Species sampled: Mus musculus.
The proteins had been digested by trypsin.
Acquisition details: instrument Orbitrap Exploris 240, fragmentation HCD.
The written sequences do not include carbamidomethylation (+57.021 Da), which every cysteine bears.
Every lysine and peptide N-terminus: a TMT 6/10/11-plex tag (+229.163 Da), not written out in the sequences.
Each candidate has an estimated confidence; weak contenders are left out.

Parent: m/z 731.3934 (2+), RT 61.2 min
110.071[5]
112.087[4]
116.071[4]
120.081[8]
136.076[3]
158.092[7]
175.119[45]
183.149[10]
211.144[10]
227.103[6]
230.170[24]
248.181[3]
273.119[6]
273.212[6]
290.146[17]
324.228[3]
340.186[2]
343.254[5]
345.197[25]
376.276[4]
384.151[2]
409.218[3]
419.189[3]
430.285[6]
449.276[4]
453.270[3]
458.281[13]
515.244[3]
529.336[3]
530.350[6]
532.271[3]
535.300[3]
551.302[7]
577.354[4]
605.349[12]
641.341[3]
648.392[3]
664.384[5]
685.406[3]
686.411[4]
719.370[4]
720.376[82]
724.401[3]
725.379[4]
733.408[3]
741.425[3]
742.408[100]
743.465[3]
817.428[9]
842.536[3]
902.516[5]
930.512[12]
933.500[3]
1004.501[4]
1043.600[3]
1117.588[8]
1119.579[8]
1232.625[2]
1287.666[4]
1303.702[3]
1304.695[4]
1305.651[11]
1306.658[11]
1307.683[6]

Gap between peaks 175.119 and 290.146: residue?
The peaks are 115.027 apart, matching aspartate (D) with residue mass 115.027.

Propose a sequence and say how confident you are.
  DLFDPIIQ[Deamidated]DR | 0.99

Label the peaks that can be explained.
[(112.087, "imm R-NH3"), (120.081, "imm F"), (158.092, "y1-NH3"), (175.119, "y1"), (183.149, "PI-CO internal"), (211.144, "PI internal"), (230.170, "whole tag"), (273.119, "y2-NH3"), (290.146, "y2"), (324.228, "PII internal"), (345.197, "b1"), (419.189, "y3"), (430.285, "a2"), (453.270, "PIIQ[Deamidated] internal"), (458.281, "b2"), (515.244, "y4-NH3"), (532.271, "y4"), (577.354, "a3"), (605.349, "b3"), (720.376, "b4"), (724.401, "y6-H2O"), (725.379, "y6-NH3"), (742.408, "y6"), (817.428, "b5"), (902.516, "a6"), (930.512, "b6"), (1004.501, "y8"), (1043.600, "b7"), (1117.588, "y9"), (1287.666, "b9")]

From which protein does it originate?
Creatine kinase M-type (Ckm, P07310), residues 87 to 96.

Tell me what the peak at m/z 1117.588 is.
m/z 1117.588 is labelled y9, which refers to the last 9 residues (LFDPIIQDR), charge 1+.